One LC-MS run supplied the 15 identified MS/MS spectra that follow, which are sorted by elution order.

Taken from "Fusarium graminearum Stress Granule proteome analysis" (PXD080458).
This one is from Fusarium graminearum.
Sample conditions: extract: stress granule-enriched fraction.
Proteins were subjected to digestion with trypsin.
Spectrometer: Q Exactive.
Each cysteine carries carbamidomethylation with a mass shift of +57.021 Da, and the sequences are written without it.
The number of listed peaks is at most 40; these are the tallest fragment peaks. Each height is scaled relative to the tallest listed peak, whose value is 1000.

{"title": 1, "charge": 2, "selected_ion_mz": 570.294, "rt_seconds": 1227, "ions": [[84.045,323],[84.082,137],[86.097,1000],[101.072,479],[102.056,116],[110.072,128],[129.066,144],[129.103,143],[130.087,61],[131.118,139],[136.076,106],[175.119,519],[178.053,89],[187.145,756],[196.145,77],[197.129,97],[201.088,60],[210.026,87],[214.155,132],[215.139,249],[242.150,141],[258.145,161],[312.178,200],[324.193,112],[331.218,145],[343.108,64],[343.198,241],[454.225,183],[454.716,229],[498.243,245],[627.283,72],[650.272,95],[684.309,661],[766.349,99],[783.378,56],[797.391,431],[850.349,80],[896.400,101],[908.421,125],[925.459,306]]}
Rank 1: TLQIGEGEHR
Confidence: 0.99
Labelled peaks:
  86.10 imm L/I
  187.15 a2
  684.31 y6
  175.12 y1
  101.07 imm Q
  797.39 y7
  84.05 imm E-18
  925.46 y8
  215.14 b2
  498.24 y4
  343.20 b3
  454.72 y8-17^2+
  312.18 y2
  454.23 y8-18^2+
  242.15 int LQ
  214.16 int LQ-28
  110.07 imm H
  908.42 y8-17
  102.06 imm E
  197.13 b2-18
  627.28 y5

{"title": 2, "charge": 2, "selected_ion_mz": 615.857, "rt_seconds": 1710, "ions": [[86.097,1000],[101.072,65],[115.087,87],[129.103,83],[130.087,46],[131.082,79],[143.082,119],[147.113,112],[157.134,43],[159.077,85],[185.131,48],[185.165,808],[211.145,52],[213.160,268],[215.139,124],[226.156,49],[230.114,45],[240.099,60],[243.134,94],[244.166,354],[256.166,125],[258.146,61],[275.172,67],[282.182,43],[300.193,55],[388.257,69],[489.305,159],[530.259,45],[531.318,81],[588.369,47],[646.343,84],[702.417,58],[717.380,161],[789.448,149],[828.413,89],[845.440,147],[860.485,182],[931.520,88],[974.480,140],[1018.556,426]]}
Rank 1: LVSAASNVTLQK
Confidence: 0.99
Labelled peaks:
  86.10 imm L/I
  185.17 a2
  1018.56 y10
  213.16 b2
  860.49 y8
  489.31 y4
  789.45 y7
  215.14 int TL
  147.11 y1
  931.52 y9
  159.08 int SA
  129.10 y1-18
  131.08 int SA-28
  388.26 y3
  275.17 y2
  101.07 imm Q
  258.15 y2-17
  702.42 y6
  300.19 b3
  588.37 y5
  130.09 y1-17
  230.11 int SAA
  282.18 b3-18
Probably co-isolated: AALEQADSSLPK, 2+, precursor 615.32. Ions: b2 143.08, y2 244.17, b3 256.17, y5 531.32, y6 646.34, y7 717.38, y8 845.44, y9 974.48

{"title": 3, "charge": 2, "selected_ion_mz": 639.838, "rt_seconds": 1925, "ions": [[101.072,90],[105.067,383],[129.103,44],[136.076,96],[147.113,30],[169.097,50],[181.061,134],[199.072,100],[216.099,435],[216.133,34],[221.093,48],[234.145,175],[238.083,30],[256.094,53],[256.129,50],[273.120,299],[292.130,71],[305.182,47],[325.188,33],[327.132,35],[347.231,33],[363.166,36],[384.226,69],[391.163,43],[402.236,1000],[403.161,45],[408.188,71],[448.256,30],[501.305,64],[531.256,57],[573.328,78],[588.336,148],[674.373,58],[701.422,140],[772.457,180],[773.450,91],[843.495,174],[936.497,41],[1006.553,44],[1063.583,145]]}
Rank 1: SQGYAALSVPASK
Confidence: 0.99
Labelled peaks:
  402.24 y4
  216.10 b2
  273.12 b3
  772.46 y8
  234.15 y2
  843.50 y9
  588.34 y6
  1063.58 y11
  701.42 y7
  199.07 b2-17
  136.08 imm Y
  101.07 imm Q
  292.13 int GYA
  384.23 y4-18
  501.31 y5
  256.09 b3-17
  169.10 int PA
  256.13 int PAS
  221.09 int GY
  305.18 y3
  1006.55 y10
  129.10 y1-18
  363.17 int GYAA
  216.13 y2-18
  147.11 y1

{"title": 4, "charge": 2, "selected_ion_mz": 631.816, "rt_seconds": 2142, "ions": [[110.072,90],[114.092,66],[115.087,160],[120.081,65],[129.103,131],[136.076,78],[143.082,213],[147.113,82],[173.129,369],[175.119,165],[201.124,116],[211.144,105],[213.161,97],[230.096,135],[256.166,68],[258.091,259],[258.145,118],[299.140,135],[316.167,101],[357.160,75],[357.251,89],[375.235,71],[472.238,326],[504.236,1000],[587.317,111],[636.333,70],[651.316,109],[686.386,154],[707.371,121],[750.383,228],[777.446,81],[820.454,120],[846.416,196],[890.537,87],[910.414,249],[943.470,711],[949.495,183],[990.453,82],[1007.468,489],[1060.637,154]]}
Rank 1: AALPCVM[+15.9949]ESIR
Confidence: 0.99
Labelled peaks:
  504.24 y8^2+
  943.47 y8-64
  1007.47 y8
  472.24 y8-64^2+
  910.41 y7
  750.38 y6
  143.08 b2
  846.42 y7-64
  175.12 y1
  115.09 a2
  686.39 y6-64
  587.32 y5-64
  651.32 y5
  357.16 int PCV
  375.24 y3
  256.17 b3

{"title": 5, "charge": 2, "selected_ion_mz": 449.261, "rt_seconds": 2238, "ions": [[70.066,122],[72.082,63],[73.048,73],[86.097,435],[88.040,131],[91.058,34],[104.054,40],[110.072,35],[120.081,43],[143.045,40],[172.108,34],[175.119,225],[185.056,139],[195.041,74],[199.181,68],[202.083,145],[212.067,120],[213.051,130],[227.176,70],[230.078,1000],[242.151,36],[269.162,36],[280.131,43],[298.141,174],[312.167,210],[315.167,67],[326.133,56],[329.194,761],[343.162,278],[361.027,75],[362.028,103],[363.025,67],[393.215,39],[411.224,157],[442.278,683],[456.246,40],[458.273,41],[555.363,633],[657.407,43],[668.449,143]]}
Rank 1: DNLLIPGR
Confidence: 0.99
Labelled peaks:
  230.08 b2
  329.19 y3
  442.28 y4
  555.36 y5
  86.10 imm L/I
  343.16 b3
  175.12 y1
  312.17 y3-17
  202.08 a2
  668.45 y6
  88.04 a1
  213.05 b2-17
  70.07 imm P
  212.07 b2-18
  227.18 int LL
  199.18 int LL-28
  315.17 a3
  326.13 b3-17
  456.25 b4

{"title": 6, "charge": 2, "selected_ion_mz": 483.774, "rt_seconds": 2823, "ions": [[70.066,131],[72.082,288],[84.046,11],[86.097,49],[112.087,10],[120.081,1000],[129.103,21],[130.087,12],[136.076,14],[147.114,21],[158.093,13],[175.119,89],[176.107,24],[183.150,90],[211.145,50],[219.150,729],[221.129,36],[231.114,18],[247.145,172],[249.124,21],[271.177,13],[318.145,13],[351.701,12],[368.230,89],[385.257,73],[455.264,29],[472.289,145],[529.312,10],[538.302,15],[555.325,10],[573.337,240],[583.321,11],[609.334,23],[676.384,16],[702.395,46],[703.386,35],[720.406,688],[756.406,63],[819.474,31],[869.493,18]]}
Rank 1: FVFTSPLR
Confidence: 0.99
Labelled peaks:
  120.08 imm F
  219.15 a2
  720.41 y6
  72.08 imm V
  573.34 y5
  247.15 b2
  472.29 y4
  70.07 imm P
  183.15 int PL-28
  175.12 y1
  368.23 y3-17
  385.26 y3
  211.15 int PL
  86.10 imm L/I
  702.40 y6-18
  221.13 int FT-28
  703.39 y6-17
  819.47 y7
  455.26 y4-17
  249.12 int FT
  231.11 int FT-18
  271.18 y2-17
  158.09 y1-17
  351.70 y6-18^2+
  112.09 imm R-17
  555.33 y5-18

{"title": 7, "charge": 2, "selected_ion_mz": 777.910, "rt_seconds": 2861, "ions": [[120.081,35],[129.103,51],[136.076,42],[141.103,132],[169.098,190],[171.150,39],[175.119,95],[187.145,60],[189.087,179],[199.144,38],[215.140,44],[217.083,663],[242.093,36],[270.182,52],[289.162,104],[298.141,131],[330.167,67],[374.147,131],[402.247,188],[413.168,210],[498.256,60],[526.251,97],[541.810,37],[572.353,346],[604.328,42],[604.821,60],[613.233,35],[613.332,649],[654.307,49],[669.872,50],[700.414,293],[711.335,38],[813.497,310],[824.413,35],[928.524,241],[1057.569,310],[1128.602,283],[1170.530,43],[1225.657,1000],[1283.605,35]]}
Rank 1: SEIPAEDLQGIINR
Confidence: 0.99
Labelled peaks:
  1225.66 y11
  217.08 b2
  613.33 y11^2+
  572.35 y5
  813.50 y7
  1057.57 y9
  700.41 y6
  1128.60 y10
  928.52 y8
  413.17 int PAED
  169.10 int PA
  402.25 y3
  189.09 a2
  141.10 int PA-28
  298.14 int PAE
  289.16 y2
  526.25 int PAEDL
  175.12 y1
  330.17 b3
  604.82 y11-17^2+
  498.26 b5
  669.87 y12^2+
  654.31 int PAEDLQ
  604.33 y11-18^2+

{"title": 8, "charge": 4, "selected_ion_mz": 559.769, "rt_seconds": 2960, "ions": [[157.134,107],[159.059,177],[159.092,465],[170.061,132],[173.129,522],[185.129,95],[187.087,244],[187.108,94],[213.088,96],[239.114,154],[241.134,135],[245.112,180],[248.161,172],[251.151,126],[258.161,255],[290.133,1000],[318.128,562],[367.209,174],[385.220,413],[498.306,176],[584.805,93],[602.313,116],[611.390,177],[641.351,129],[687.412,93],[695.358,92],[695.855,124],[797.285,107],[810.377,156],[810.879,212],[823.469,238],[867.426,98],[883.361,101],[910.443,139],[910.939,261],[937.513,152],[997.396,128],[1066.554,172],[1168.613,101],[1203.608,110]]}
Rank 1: MWVSIDDWHENPDIIHTK
Confidence: 0.99
Labelled peaks:
  290.13 a2
  318.13 b2
  159.09 imm W
  385.22 y3
  910.94 y15^2+ 13C
  823.47 y7
  810.88 y13^2+ 13C
  611.39 y5
  498.31 y4
  367.21 y3-18
  1066.55 y9
  248.16 y2
  810.38 y13^2+
  239.11 int HT
  937.51 y8
  910.44 y15^2+
  251.15 int IH
  602.31 y10^2+
  1203.61 y10
  213.09 int PD
  187.11 int VS

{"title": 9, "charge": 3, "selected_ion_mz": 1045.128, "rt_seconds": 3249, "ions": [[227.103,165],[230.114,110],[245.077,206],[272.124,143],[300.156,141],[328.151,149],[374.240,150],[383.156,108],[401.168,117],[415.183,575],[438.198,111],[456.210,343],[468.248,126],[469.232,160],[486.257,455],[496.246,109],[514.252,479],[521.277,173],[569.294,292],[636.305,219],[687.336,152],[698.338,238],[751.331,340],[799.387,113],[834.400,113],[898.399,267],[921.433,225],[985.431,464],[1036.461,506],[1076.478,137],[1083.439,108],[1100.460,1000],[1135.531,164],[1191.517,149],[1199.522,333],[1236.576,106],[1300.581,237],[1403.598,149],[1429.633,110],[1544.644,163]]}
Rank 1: GLEDVPETQIETNYDETVDSFDDM[+15.9949]NLK
Confidence: 0.99
Labelled peaks:
  1100.46 y9
  415.18 b4
  1036.46 y9-64
  514.25 b5
  985.43 y8
  486.26 a5
  456.21 int PETQ
  751.33 y6
  1199.52 y10
  569.29 int PETQI
  898.40 y7
  698.34 int PETQIE
  1300.58 y11
  921.43 y8-64
  636.31 y5
  245.08 int ED
  521.28 y4
  227.10 int PE
  1135.53 y10-64
  1544.64 y13
  687.34 y6-64
  374.24 y3
  328.15 int PET
  300.16 b3
  834.40 y7-64
  230.11 int TQ
  496.25 b5-18
  1083.44 y9-17
  1236.58 y11-64

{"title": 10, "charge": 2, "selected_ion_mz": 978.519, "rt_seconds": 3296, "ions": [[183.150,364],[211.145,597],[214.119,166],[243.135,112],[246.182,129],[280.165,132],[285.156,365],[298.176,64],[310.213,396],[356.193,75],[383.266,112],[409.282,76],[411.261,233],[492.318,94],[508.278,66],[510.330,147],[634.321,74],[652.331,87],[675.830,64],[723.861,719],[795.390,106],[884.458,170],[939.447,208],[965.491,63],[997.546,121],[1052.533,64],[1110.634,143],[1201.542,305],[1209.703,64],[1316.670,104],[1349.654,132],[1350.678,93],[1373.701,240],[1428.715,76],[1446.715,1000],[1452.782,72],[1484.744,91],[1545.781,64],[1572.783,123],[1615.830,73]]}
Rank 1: VTPIVPPEASGITADFDVK
Confidence: 0.99
Labelled peaks:
  1446.72 y14
  723.86 y14^2+
  211.15 int PI
  310.21 int PIV
  183.15 int PI-28
  411.26 b4
  510.33 b5
  280.17 b3-18
  1349.65 y13
  246.18 y2
  383.27 a4
  795.39 y7
  492.32 b5-18
  1428.72 y14-18
  508.28 y4
  1545.78 y15
  1052.53 y10
  298.18 b3
  965.49 y9

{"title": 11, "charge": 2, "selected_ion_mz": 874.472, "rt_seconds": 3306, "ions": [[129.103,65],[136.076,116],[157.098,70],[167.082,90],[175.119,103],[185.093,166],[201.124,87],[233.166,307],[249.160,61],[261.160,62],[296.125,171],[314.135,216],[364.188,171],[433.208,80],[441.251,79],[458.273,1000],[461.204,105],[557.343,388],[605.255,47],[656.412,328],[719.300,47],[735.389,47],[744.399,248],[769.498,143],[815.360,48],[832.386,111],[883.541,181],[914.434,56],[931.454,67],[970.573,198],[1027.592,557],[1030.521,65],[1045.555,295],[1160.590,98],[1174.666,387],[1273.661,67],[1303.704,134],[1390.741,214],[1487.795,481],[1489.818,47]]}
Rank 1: FIPSEFGSNLVVPSVR
Confidence: 0.99
Labelled peaks:
  458.27 y4
  1027.59 y10
  1487.80 y14
  557.34 y5
  1174.67 y11
  656.41 y6
  233.17 a2
  744.40 y14^2+
  314.14 int PSE
  1390.74 y13
  970.57 y9
  883.54 y8
  296.13 int PSE-18
  185.09 int PS
  769.50 y7
  1303.70 y12
  461.20 int PSEF
  175.12 y1
  167.08 int PS-18
  441.25 y4-17
  157.10 int PS-28
  1273.66 b12-17
  261.16 b2
  735.39 y14-18^2+
  605.26 int PSEFGS

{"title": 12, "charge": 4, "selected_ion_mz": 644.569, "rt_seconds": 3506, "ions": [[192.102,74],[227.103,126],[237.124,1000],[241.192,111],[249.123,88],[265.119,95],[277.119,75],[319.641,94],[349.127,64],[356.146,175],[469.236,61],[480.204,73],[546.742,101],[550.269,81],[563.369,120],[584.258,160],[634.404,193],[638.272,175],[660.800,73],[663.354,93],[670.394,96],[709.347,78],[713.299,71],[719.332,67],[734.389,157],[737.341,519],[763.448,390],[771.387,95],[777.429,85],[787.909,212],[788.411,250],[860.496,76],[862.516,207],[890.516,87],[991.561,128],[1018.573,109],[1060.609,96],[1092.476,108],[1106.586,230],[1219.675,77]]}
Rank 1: TYPGMGHSAVPEELDEVEAFLRK
Confidence: 0.90
Labelled peaks:
  237.12 a2
  763.45 y6
  788.41 y13^2+ 13C
  1106.59 y9
  787.91 y13^2+
  862.52 y7
  634.40 y5
  356.15 int PEE
  584.26 int PEELD
  991.56 y8
  227.10 int PE
  563.37 y4
  265.12 b2
  1219.68 y10
  480.20 int PGMGH
  713.30 int PEELDE

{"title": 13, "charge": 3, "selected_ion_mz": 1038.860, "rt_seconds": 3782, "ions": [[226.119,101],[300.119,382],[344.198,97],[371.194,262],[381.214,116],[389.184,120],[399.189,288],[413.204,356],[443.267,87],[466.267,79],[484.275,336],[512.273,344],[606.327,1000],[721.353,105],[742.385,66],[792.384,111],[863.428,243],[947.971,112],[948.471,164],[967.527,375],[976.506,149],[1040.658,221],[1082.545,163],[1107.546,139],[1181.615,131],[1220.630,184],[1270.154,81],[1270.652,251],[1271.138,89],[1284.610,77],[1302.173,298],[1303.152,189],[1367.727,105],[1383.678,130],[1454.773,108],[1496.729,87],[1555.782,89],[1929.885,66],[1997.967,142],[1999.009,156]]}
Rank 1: LPSDVPVFVLGHSM[+15.9949]GGGEVLMLAADPQYAK
Confidence: 0.90
Labelled peaks:
  606.33 y5
  300.12 int PSD
  413.20 b4
  512.27 b5
  484.28 a5
  1302.17 y25^2+
  399.19 int PSDV
  371.19 int LAAD
  863.43 y8
  1220.63 y11
  948.47 b19^2+ 13C
  976.51 y9
  1107.55 y10
  389.18 int PQY
  381.21 y3
  947.97 b19^2+
  792.38 y7
  721.35 y6
  226.12 int PQ
  344.20 int PVF
  443.27 int VPVF
  1270.15 y25-64^2+
Probably co-isolated: VLYFTSSVVDPSGFIYVGK, 2+, precursor 1039.55. Ions: y4 466.27, y9 967.53, y11 1181.62, y13 1367.73

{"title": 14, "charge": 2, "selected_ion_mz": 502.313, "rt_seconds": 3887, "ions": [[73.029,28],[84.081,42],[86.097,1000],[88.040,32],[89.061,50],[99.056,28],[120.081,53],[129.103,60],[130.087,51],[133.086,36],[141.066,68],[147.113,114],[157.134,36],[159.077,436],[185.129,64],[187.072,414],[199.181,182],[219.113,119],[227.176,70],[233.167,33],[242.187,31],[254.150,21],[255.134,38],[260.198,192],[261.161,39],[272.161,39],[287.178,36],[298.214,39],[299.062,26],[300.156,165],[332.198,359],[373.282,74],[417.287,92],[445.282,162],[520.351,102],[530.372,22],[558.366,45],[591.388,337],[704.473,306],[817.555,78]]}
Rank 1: DALIAFILK
Confidence: 0.99
Labelled peaks:
  86.10 imm L/I
  159.08 a2
  187.07 b2
  332.20 int IAF
  591.39 y5
  704.47 y6
  260.20 y2
  199.18 int LI-28
  300.16 b3
  445.28 int LIAF
  219.11 int AF
  147.11 y1
  520.35 y4
  817.56 y7
  373.28 y3
  227.18 int LI
  185.13 int AL
  129.10 y1-18
  120.08 imm F
  130.09 y1-17
  84.08 imm K-17
  261.16 int FI
  272.16 a3
  298.21 int ALI
  157.13 int AL-28
  233.17 int FI-28
  88.04 a1
  242.19 y2-18

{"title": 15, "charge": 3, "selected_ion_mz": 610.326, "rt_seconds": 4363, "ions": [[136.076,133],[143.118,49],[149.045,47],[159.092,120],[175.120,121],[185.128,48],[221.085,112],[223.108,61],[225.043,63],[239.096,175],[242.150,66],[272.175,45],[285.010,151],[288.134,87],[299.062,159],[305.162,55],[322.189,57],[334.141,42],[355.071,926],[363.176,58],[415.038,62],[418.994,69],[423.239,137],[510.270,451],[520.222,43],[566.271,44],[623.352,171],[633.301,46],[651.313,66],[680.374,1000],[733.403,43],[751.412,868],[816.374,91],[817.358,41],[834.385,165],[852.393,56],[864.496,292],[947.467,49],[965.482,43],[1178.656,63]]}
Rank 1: YSTWIGGSILAGLSTFR
Confidence: 0.99
Labelled peaks:
  680.37 y6
  751.41 y7
  510.27 y4
  864.50 y8
  623.35 y5
  834.39 b8-18
  423.24 y3
  136.08 imm Y
  175.12 y1
  159.09 imm W
  288.13 int TW
  651.31 b5
  242.15 int LAG
  1178.66 y12
  223.11 a2
  322.19 y2
  852.39 b8
  305.16 y2-17
  947.47 b9-18
  185.13 int LA
  633.30 b5-18
  520.22 b4-18
  733.40 y7-18
  965.48 b9
  334.14 b3-18